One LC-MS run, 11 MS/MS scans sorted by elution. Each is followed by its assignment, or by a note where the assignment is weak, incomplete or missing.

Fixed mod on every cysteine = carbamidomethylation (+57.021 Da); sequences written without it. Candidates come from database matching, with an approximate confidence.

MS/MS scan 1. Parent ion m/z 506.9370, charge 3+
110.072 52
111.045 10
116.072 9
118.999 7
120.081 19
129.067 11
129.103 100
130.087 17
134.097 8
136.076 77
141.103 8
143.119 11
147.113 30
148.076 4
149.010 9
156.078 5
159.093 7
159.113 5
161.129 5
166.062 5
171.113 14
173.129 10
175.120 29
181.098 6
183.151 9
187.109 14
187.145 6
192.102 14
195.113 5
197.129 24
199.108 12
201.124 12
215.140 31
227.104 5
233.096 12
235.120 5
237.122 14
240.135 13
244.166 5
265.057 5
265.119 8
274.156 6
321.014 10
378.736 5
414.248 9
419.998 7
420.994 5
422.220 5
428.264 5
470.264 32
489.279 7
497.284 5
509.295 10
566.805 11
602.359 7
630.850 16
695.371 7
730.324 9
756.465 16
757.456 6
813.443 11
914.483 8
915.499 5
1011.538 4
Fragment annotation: 129.103: y1-H2O | 136.076: imm Y | 470.264: y4 | 215.140: a2 | 147.113: y1 | 130.087: y1-NH3 | 187.109: y3++ | 813.443: y7 | 914.483: y8 | 1011.538: y9
Proposed sequence: EIYTPTSQKPPEK at M+1
Est. probability: 99%

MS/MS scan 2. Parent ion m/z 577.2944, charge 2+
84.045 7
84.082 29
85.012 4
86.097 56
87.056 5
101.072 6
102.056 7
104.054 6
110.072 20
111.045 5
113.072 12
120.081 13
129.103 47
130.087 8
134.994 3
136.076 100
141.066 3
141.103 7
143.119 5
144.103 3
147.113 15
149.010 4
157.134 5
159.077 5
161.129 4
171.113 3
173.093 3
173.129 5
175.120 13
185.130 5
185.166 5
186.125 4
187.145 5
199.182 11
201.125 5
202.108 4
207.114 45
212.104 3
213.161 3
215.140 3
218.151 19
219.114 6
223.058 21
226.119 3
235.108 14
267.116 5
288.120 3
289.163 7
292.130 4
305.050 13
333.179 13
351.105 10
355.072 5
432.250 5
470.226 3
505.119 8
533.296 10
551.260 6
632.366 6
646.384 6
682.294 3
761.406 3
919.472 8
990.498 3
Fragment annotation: no ion series assigned
Proposed sequence: unknown

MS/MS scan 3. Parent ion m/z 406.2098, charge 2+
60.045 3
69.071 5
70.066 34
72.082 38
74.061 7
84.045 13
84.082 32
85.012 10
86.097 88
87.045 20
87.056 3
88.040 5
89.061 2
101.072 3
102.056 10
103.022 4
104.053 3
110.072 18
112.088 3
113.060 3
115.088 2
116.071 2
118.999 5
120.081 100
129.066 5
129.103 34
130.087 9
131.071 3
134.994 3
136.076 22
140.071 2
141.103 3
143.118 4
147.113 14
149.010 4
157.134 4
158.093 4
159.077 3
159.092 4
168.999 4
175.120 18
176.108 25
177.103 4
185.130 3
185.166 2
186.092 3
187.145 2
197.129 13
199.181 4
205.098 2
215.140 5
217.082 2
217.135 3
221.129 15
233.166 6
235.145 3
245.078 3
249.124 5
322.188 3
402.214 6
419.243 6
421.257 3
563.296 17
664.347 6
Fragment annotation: 120.081: imm F | 70.066: imm P | 175.120: y1 | 563.296: y5 | 221.129: a2 | 74.061: imm T | 402.214: y3-NH3 | 419.243: y3 | 664.347: y6 | 249.124: b2 | 158.093: y1-NH3 | 322.188: y2 | 112.088: imm R-NH3 | 60.045: imm S
Proposed sequence: FTGSPFR
Est. probability: 75%
Next best: anything else 25%

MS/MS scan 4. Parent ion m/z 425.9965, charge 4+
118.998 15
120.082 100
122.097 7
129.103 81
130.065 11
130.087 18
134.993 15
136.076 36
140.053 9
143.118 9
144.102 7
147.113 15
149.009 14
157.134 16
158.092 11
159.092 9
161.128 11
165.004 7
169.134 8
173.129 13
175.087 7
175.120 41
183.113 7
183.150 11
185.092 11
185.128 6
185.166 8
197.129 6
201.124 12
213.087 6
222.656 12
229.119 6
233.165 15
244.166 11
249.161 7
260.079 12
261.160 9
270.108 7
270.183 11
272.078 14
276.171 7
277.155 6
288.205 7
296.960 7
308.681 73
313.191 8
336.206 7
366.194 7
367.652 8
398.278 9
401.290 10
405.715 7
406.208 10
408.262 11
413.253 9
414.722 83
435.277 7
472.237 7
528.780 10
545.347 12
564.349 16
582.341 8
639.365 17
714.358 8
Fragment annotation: 120.082: imm F | 414.722: y7++ | 308.681: y5++ | 175.120: y1 | 201.124: internal ID-CO | 222.656: y3++ | 545.347: b5 | 270.183: internal LGV | 185.092: internal DP-CO | 158.092: y1-NH3 | 406.208: y7-NH3++ | 528.780: y9++ | 398.278: internal KLGV | 714.358: y6-NH3 | 366.194: y6++ | 288.205: y2 | 405.715: y7-H2O++ | 276.171: b2 | 472.237: y8++ | 270.108: internal PDG | 229.119: internal ID | 213.087: internal DP
Proposed sequence: FKLGVVIDPDGDRIR at M+1
Est. probability: 99%

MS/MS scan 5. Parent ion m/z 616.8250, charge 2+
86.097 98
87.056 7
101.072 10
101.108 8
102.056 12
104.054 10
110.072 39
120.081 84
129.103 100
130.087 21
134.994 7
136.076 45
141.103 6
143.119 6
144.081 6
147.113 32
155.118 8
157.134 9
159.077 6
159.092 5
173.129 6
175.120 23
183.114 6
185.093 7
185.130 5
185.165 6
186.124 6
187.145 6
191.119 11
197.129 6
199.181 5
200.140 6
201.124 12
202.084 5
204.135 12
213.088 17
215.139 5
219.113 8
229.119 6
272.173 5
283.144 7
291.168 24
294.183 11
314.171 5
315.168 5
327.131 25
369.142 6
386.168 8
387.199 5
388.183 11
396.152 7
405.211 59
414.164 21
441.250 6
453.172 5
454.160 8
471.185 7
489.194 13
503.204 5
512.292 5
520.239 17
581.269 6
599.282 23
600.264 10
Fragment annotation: 129.103: y1-H2O | 86.097: imm L/I | 120.081: imm F | 136.076: imm Y | 147.113: y1 | 130.087: y1-NH3 | 102.056: imm E | 294.183: y2 | 101.108: a1 | 200.140: b2 | 441.250: y3 | 183.114: b2-NH3 | 512.292: y4 | 315.168: b3 | 387.199: b7-H2O++ | 314.171: internal IEA
Proposed sequence: KADYIEAFFK at M+1
Est. probability: 80%
Next best: anything else 20%

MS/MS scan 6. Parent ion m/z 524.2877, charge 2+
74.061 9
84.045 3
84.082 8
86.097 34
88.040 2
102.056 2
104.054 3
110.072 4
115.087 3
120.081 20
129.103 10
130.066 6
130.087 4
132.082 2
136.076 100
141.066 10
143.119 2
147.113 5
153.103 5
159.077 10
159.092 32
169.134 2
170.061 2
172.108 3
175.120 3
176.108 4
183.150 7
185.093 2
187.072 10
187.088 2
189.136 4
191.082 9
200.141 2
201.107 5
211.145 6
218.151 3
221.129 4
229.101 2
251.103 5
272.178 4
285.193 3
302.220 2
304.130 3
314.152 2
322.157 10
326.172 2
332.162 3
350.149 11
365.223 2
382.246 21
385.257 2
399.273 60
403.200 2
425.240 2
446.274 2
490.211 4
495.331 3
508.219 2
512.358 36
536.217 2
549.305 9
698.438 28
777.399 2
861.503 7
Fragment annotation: 136.076: imm Y | 399.273: y3 | 512.358: y4 | 86.097: imm L/I | 159.092: imm W | 698.438: y5 | 382.246: y3-NH3 | 350.149: internal YW | 322.157: internal YW-CO | 159.077: a2 | 187.072: b2 | 183.150: internal IP-CO | 861.503: y6 | 211.145: internal IP | 189.136: y1 | 285.193: y2-NH3 | 495.331: y4-NH3 | 172.108: y1-NH3 | 302.220: y2 | 536.217: b4 | 88.040: imm D | 508.219: a4
Proposed sequence: ADYWIPIR[Methyl]
Est. probability: 90%

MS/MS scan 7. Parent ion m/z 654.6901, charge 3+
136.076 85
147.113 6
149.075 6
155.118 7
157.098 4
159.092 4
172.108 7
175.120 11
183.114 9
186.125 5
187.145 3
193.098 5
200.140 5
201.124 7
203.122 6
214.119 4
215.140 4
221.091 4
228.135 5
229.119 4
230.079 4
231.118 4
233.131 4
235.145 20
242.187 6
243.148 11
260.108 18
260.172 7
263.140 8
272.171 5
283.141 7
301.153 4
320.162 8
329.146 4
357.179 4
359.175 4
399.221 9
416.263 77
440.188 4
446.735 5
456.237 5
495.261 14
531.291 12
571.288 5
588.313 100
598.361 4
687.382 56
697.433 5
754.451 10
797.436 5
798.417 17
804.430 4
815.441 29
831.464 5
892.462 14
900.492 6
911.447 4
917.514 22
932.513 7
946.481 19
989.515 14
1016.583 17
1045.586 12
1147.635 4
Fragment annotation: 588.313: y6 | 136.076: imm Y | 416.263: y4 | 687.382: y7 | 815.441: y8 | 917.514: b8 | 235.145: internal YV-CO | 946.481: y9 | 260.108: internal MQ | 1016.583: b9 | 798.417: y8-NH3 | 531.291: y5 | 243.148: y2-NH3 | 754.451: b7 | 399.221: y8-H2O++ | 263.140: internal YV | 320.162: internal VGY | 172.108: y1-NH3 | 260.172: y2 | 242.187: b2 | 203.122: internal VM-CO | 900.492: b8-NH3 | 697.433: b6 | 186.125: internal NV-CO | 797.436: y8-H2O | 228.135: internal QV | 200.140: internal QV-CO | 571.288: y6-NH3 | 329.146: internal VGDG | 230.079: internal GDG | 357.179: internal LEN | 231.118: internal VM | 157.098: internal VG | 598.361: b5 | 359.175: internal VMQ | 214.119: internal NV
Proposed sequence: LKLENVGYVMQVGDGVAR[Methyl]
Est. probability: 80%
Next best: anything else 20%

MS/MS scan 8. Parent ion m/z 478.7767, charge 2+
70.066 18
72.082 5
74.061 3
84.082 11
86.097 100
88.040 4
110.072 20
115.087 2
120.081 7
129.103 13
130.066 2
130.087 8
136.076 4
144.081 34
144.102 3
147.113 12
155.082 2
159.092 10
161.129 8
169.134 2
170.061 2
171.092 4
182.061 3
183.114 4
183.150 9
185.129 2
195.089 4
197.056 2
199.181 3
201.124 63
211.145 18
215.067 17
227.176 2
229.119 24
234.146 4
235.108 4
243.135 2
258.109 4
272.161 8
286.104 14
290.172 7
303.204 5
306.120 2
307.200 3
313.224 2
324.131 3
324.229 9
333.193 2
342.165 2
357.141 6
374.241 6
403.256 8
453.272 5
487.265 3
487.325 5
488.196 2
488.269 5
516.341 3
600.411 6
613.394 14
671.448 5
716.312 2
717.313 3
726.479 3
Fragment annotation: 86.097: imm L/I | 215.067: b2 | 286.104: b3 | 129.103: y1-H2O | 147.113: y1 | 84.082: imm K-NH3 | 130.087: y1-NH3 | 374.241: y4 | 357.141: b4 | 600.411: y6 | 671.448: y7 | 487.325: y5 | 72.082: imm V | 303.204: y3 | 88.040: imm D | 258.109: a3 | 197.056: b2-H2O
Proposed sequence: [Formyl]-DAAAILAGVK
Est. probability: 85%
Next best: anything else 15%

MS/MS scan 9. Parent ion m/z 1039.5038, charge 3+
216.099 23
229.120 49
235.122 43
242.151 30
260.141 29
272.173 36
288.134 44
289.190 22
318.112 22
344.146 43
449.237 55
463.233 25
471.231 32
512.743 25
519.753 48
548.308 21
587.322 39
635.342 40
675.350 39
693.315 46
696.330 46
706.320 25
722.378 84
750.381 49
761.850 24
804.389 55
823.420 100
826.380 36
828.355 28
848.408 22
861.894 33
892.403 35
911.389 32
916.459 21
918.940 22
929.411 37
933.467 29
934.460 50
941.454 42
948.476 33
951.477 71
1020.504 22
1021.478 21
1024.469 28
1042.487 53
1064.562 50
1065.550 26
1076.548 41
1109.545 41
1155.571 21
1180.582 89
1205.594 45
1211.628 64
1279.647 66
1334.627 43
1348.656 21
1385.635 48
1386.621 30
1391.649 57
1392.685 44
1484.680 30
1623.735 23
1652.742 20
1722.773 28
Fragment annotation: 1180.582: y10 | 1279.647: y11 | 1391.649: b12 | 804.389: y6 | 750.381: b6 | 229.120: b2 | 519.753: y8++ | 696.330: b12++ | 1205.594: b10 | 1334.627: b11 | 235.122: internal PH | 941.454: y7 | 1076.548: b9 | 1109.545: y9 | 675.350: y5 | 587.322: b5 | 826.380: b14++ | 861.894: b15++ | 948.476: b8 | 471.231: y7++ | 1484.680: b26++ | 242.151: internal VAA | 1722.773: b15 | 463.233: internal PHEV | 706.320: internal PHEVEN | 761.850: b13++ | 318.112: internal EGM | 1020.504: y8-H2O | 1021.478: y8-NH3
Proposed sequence: LDTTRYPTQEEGMEALVAAPHEVENWK at M+2
Est. probability: 99%

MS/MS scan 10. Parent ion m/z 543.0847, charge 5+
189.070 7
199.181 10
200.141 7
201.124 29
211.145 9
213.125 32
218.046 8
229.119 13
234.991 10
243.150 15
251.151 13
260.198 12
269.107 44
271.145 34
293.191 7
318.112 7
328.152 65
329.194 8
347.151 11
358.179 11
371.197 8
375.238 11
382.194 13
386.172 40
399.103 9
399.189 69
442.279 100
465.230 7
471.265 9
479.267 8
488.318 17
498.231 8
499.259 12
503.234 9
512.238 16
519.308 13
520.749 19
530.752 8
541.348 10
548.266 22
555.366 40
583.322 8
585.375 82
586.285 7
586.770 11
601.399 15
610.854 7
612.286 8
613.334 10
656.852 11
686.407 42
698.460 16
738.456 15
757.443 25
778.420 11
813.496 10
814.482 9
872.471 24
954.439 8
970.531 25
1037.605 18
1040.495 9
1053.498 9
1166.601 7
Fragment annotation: 269.107: b2 | 520.749: b9++ | 1037.605: y9 | 488.318: y4 | 512.238: b9-NH3++ | 601.399: y5 | 738.456: y6 | 382.194: b3 | 519.308: y9++ | 260.198: y2 | 656.852: y12++ | 613.334: y11++ | 1040.495: b9
Proposed sequence: MHLDKETGQMIISGMGELHLEVIK at M+2
Est. probability: 90%

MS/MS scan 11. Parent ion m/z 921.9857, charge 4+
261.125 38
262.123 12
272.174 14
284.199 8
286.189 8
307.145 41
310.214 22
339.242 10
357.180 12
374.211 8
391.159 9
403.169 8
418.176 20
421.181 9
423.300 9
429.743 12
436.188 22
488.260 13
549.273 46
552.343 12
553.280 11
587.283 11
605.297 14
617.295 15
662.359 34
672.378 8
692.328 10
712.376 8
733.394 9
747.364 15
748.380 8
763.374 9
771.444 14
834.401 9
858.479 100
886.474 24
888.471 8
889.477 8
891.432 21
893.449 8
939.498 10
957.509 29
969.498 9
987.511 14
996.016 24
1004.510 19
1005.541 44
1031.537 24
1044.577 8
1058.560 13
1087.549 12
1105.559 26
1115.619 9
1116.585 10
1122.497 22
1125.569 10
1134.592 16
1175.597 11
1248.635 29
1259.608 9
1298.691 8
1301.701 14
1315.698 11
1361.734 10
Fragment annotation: 858.479: y7 | 549.273: y4 | 1005.541: y8 | 307.145: y2 | 261.125: internal PY | 662.359: y5 | 1248.635: y10 | 1105.559: b11 | 996.016: b19++ | 1031.537: b20++ | 436.188: y3 | 310.214: internal PVI | 891.432: b9 | 418.176: y3-H2O | 1004.510: b10 | 1134.592: y9 | 617.295: internal PYINE | 605.297: b5 | 987.511: b19-NH3++ | 429.743: y7++ | 357.180: internal INE | 1087.549: b11-H2O | 552.343: internal PVILE | 587.283: b5-H2O | 1175.597: y20-H2O++ | 1315.698: b13 | 553.280: b11++ | 1116.585: y9-H2O | 692.328: b6 | 339.242: internal PIK | 834.401: b8 | 423.300: internal PVIL | 374.211: internal PYI | 672.378: internal PIKGEF | 893.449: b25+++ | 403.169: internal LEC | 712.376: internal PVILEC
Proposed sequence: DVDKFSAAGLTPIKGEFVDAPYINEFPVILECK at M+2
Est. probability: 90%

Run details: The study's record names Candidatus Kuenenia stuttgartensis and Candidatus Brocadia sapporoensis. Bead-beating lysis, TCA precipitation, reduction/alkylation, trypsin digestion, HLB desalting, optional ZIC glycopeptide enrichment or in-gel digestion; nanoLC C18 on Q Exactive Plus, DDA top10 (MS2 17K or 140K resolution). The sample: material: enrichment culture biomass. Proteins were proteolysed with trypsin. Peptides were fragmented with HCD.